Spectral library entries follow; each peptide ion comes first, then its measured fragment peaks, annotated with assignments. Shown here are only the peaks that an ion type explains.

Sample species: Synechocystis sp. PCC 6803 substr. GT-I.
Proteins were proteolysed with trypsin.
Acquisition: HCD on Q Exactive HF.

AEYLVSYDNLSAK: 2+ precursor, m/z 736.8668
Masse 102.055, Int. 6 = imm(E) / Masse 136.076, Int. 100 = imm(Y) / Masse 147.113, Int. 5 = y1 / Masse 173.092, Int. 18 = a2 / Masse 201.087, Int. 53 = b2 / Masse 249.160, Int. 24 = internal YL-CO
Masse 277.155, Int. 23 = internal YL / Masse 293.113, Int. 5 = internal EY / Masse 305.182, Int. 17 = y3 / Masse 364.150, Int. 87 = b3 / Masse 418.265, Int. 6 = y4 / Masse 449.240, Int. 10 = a4
Masse 477.234, Int. 18 = b4 / Masse 532.310, Int. 14 = y5 / Masse 647.338, Int. 11 = y6 / Masse 810.399, Int. 23 = y7 / Masse 897.431, Int. 100 = y8 / Masse 996.500, Int. 71 = y9
Masse 1109.585, Int. 23 = y10 / Masse 1272.648, Int. 10 = y11
Estimated probability: 0.99

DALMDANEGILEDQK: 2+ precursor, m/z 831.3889
Masse 129.102, Int. 5 = y1-H2O / Masse 147.113, Int. 10 = y1 / Masse 159.076, Int. 20 = a2 / Masse 187.071, Int. 65 = b2 / Masse 247.075, Int. 10 = internal MD / Masse 257.161, Int. 6 = y2-H2O
Masse 258.145, Int. 15 = y2-NH3 / Masse 272.161, Int. 11 = a3 / Masse 275.171, Int. 23 = y2 / Masse 300.155, Int. 100 = b3 / Masse 301.114, Int. 5 = internal DAN / Masse 318.112, Int. 5 = internal MDA
Masse 360.158, Int. 15 = internal LMD / Masse 373.135, Int. 6 = internal EDQ / Masse 390.198, Int. 29 = y3 / Masse 431.195, Int. 9 = b4 / Masse 486.220, Int. 8 = internal LEDQ / Masse 501.230, Int. 9 = y4-H2O
Masse 519.241, Int. 33 = y4 / Masse 528.212, Int. 8 = b5-H2O / Masse 546.222, Int. 6 = b5 / Masse 617.259, Int. 5 = b6 / Masse 632.325, Int. 49 = y5 / Masse 714.277, Int. 7 = b7-NH3
Masse 745.412, Int. 8 = y6 / Masse 802.431, Int. 45 = y7 / Masse 860.344, Int. 6 = b8 / Masse 913.464, Int. 7 = y8-H2O / Masse 931.473, Int. 21 = y8 / Masse 1028.491, Int. 6 = y9-NH3
Masse 1045.516, Int. 35 = y9 / Masse 1116.553, Int. 36 = y10 / Masse 1214.560, Int. 12 = y11-NH3 / Masse 1231.581, Int. 65 = y11 / Masse 1362.622, Int. 37 = y12
Estimated probability: 0.99

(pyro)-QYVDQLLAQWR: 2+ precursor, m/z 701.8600
Masse 101.071, Int. 8 = imm(Q) / Masse 158.093, Int. 3 = y1-NH3 / Masse 175.119, Int. 23 = y1 / Masse 215.103, Int. 18 = internal VD / Masse 242.150, Int. 3 = internal QL / Masse 244.093, Int. 29 = internal DQ
Masse 247.108, Int. 8 = a2 / Masse 343.161, Int. 24 = internal VDQ / Masse 344.171, Int. 10 = y2-NH3 / Masse 346.176, Int. 16 = a3 / Masse 357.177, Int. 6 = internal DQL / Masse 361.198, Int. 35 = y2
Masse 374.171, Int. 38 = b3 / Masse 489.198, Int. 32 = b4 / Masse 489.257, Int. 36 = y3 / Masse 506.225, Int. 16 = internal YVDQ / Masse 543.270, Int. 5 = y4-NH3 / Masse 560.294, Int. 100 = y4
Masse 599.245, Int. 4 = b5-H2O / Masse 617.257, Int. 33 = b5 / Masse 656.359, Int. 3 = y5-NH3 / Masse 673.378, Int. 100 = y5 / Masse 712.332, Int. 3 = b6-H2O / Masse 730.341, Int. 30 = b6
Masse 786.463, Int. 58 = y6 / Masse 897.496, Int. 10 = y7-NH3 / Masse 914.523, Int. 15 = y7 / Masse 1012.521, Int. 5 = y8-NH3 / Masse 1029.549, Int. 25 = y8
Estimated probability: 0.99